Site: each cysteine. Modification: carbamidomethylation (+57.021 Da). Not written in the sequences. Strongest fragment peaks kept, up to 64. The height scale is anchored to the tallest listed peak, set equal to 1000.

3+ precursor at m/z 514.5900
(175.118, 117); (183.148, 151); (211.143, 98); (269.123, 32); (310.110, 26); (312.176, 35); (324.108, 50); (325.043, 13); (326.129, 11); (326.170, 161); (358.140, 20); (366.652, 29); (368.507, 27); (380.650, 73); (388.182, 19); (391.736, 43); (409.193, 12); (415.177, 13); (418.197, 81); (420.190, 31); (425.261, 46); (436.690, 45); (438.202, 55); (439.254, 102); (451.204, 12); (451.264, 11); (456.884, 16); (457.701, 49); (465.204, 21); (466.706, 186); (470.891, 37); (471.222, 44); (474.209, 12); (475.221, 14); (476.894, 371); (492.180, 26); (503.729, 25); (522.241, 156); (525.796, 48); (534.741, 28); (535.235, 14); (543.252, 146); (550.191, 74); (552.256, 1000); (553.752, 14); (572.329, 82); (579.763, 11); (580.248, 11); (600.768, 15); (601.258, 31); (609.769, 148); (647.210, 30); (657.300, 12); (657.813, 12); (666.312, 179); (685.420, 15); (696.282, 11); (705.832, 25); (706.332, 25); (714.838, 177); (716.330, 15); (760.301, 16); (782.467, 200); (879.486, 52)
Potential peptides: unassigned

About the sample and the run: The sample was prepared from Arabidopsis thaliana. Digest: trypsin.